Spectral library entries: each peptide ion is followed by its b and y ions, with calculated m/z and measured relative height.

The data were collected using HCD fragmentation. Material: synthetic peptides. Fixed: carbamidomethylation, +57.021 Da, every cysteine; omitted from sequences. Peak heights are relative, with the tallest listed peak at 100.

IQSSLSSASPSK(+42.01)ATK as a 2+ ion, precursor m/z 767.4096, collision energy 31
<peaks>
147.113[3] [y(1)]
242.150[58] [b(2)]
248.160[5] [y(2)]
319.198[8] [y(3)]
329.182[15] [b(3)]
416.214[10] [b(4)]
489.303[7] [y(4)]
529.298[3] [b(5)]
576.335[4] [y(5)]
616.330[2] [b(6)]
673.388[60] [y(6)]
710.868[2] [y(14)^2]
760.420[46] [y(7)]
831.457[30] [y(8)]
918.489[45] [y(9)]
1005.521[100] [y(10)]
1118.605[24] [y(11)]
1205.637[25] [y(12)]
1292.669[93] [y(13)]
</peaks>

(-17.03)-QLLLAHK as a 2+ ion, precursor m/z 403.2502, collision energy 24
<peaks>
147.113[16] [y(1)]
225.123[8] [b(2)]
234.650[2] [y(4)^2]
284.172[27] [y(2)]
291.192[51] [y(5)^2]
338.207[42] [b(3)]
347.734[5] [y(6)^2]
355.209[100] [y(3)]
451.292[15] [b(4)]
468.293[81] [y(4)]
522.329[3] [b(5)]
581.377[26] [y(5)]
659.388[6] [b(6)]
</peaks>

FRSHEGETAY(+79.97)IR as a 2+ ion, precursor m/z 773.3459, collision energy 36
<peaks>
175.119[100] [y(1)]
288.203[6] [y(2)]
304.177[21] [b(2)]
472.715[5] [b(8)^2]
508.233[5] [b(9)^2]
528.268[17] [b(4)]
578.245[4] [y(9)^2]
621.761[6] [y(10)^2]
629.748[15] [b(10)^2]
657.310[24] [b(5)]
703.317[26] [y(5)]
843.374[14] [b(7)]
889.382[51] [y(7)]
1018.424[9] [y(8)]
1155.483[6] [y(9)]
1242.515[17] [y(10)]
</peaks>

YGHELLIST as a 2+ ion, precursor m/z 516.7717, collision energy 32
<peaks>
120.066[55] [y(1)]
207.098[57] [y(2)]
358.151[8] [b(3)]
487.194[22] [b(4)]
600.278[53] [b(5)]
713.362[100] [b(6)]
826.446[28] [b(7)]
913.478[3] [b(8)]
</peaks>

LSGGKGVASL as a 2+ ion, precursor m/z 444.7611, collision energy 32
<peaks>
132.102[50] [y(1)]
201.123[52] [b(2)]
219.134[58] [y(2)]
290.171[5] [y(3)]
315.166[8] [b(4)]
443.261[11] [b(5)]
446.261[3] [y(5)]
500.283[13] [b(6)]
574.356[8] [y(6)]
599.351[12] [b(7)]
631.377[9] [y(7)]
670.388[36] [b(8)]
688.399[62] [y(8)]
757.420[36] [b(9)]
775.431[100] [y(9)]
</peaks>

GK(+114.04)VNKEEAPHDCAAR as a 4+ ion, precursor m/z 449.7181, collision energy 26
<peaks>
246.156[2] [y(2)]
296.629[4] [y(5)^2]
300.167[7] [b(2)]
317.193[4] [y(3)]
321.190[2] [b(5)^2]
365.158[13] [y(6)^2]
385.711[6] [b(6)^2]
385.833[2] [y(10)^3]
399.235[6] [b(3)]
413.685[36] [y(7)^2]
428.531[13] [y(11)^3]
440.549[2] [b(11)^3]
449.203[24] [y(8)^2]
466.546[27] [y(12)^3]
477.224[8] [y(4)]
485.751[3] [b(8)^2]
493.893[18] [b(12)^3]
499.569[100] [y(13)^3]
513.278[4] [b(4)]
513.725[34] [y(9)^2]
578.246[36] [y(10)^2]
580.281[74] [y(14)^3]
592.251[21] [y(5)]
641.373[3] [b(5)]
642.294[16] [y(11)^2]
699.315[11] [y(12)^2]
729.310[4] [y(6)]
748.849[7] [y(13)^2]
826.362[5] [y(7)]
</peaks>

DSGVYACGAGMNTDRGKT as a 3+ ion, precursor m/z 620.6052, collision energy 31
<peaks>
120.066[3] [y(1)]
203.066[14] [b(2)]
248.160[2] [y(2)]
260.088[32] [b(3)]
359.156[20] [b(4)]
396.204[2] [y(7)^2]
461.283[10] [y(4)]
490.235[3] [y(9)^2]
522.219[3] [b(5)]
525.753[3] [y(10)^2]
554.264[15] [y(11)^2]
576.310[3] [y(5)]
634.280[48] [y(12)^2]
669.798[50] [y(13)^2]
677.358[4] [y(6)]
751.330[100] [y(14)^2]
791.401[12] [y(7)]
800.864[6] [y(15)^2]
829.375[22] [y(16)^2]
922.441[6] [y(8)]
979.463[21] [y(9)]
1050.500[7] [y(10)]
1107.521[18] [y(11)]
1338.589[2] [y(13)]
</peaks>

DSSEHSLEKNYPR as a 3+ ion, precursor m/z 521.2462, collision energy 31
<peaks>
175.119[8] [y(1)]
203.066[21] [b(2)]
272.172[23] [y(2)]
275.143[2] [y(4)^2]
339.190[17] [y(5)^2]
403.711[5] [y(6)^2]
435.235[30] [y(3)]
460.253[5] [y(7)^2]
503.769[21] [y(8)^2]
549.278[71] [y(4)]
556.200[6] [b(5)]
564.252[6] [b(10)^2]
572.299[53] [y(9)^2]
636.820[26] [y(10)^2]
643.232[8] [b(6)]
645.784[3] [b(11)^2]
677.373[18] [y(5)]
680.336[100] [y(11)^2]
723.852[15] [y(12)^2]
756.316[8] [b(7)]
806.416[9] [y(6)]
885.358[18] [b(8)]
919.500[6] [y(7)]
1006.532[12] [y(8)]
1013.453[3] [b(9)]
</peaks>

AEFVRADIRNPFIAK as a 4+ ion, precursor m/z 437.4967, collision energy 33
<peaks>
147.113[46] [y(1)]
201.087[28] [b(2)]
218.150[42] [y(2)]
288.181[1] [y(5)^2]
331.234[6] [y(3)]
434.254[2] [y(11)^3]
467.277[6] [y(12)^3]
479.795[100] [y(8)^2]
516.300[34] [y(13)^3]
529.791[1] [b(9)^2]
537.309[2] [y(9)^2]
559.314[15] [y(14)^3]
572.827[2] [y(10)^2]
575.355[5] [y(5)]
586.812[10] [b(10)^2]
674.362[4] [b(6)]
689.398[3] [y(6)]
708.873[3] [b(12)^2]
765.415[12] [b(13)^2]
773.946[1] [y(13)^2]
789.389[2] [b(7)]
</peaks>

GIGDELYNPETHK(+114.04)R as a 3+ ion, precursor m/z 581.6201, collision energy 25
<peaks>
171.113[11] [b(2)]
228.134[2] [b(3)]
343.161[2] [b(4)]
441.233[5] [y(6)^2]
472.204[1] [b(5)]
498.254[5] [y(7)^2]
554.316[1] [y(3)]
579.786[14] [y(8)^2]
585.288[1] [b(6)]
636.328[12] [y(9)^2]
655.363[2] [y(4)]
700.849[12] [y(10)^2]
758.363[8] [y(11)^2]
786.874[100] [y(12)^2]
881.459[10] [y(6)]
995.502[4] [y(7)]
1158.565[2] [y(8)]
</peaks>

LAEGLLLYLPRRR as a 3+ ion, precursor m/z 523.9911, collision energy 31
<peaks>
175.119[14] [y(1)]
185.128[49] [b(2)]
314.171[4] [b(3)]
371.193[2] [b(4)]
430.764[8] [y(6)^2]
487.306[16] [y(7)^2]
543.848[27] [y(8)^2]
600.390[8] [y(9)^2]
628.901[51] [y(10)^2]
693.422[100] [y(11)^2]
728.941[61] [y(12)^2]
</peaks>

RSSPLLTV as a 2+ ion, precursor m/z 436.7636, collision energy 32
<peaks>
118.086[17] [y(1)]
214.616[3] [b(4)^2]
219.134[52] [y(2)]
244.140[1] [b(2)]
331.172[12] [b(3)]
378.224[6] [b(7)^2]
541.309[100] [b(5)]
654.393[83] [b(6)]
755.441[13] [b(7)]
</peaks>

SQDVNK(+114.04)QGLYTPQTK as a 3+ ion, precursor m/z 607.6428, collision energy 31
<peaks>
147.113[7] [y(1)]
216.098[48] [b(2)]
248.160[9] [y(2)]
331.125[26] [b(3)]
369.195[5] [y(6)^2]
376.219[3] [y(3)]
393.691[5] [b(6)^2]
430.193[7] [b(4)]
473.272[100] [y(4)]
544.236[6] [b(5)]
574.320[43] [y(5)]
639.346[12] [y(10)^2]
696.367[9] [y(11)^2]
737.383[76] [y(6)]
745.902[4] [y(12)^2]
786.374[7] [b(6)]
803.415[14] [y(13)^2]
850.467[16] [y(7)]
907.488[72] [y(8)]
971.454[7] [b(8)]
1035.547[14] [y(9)]
</peaks>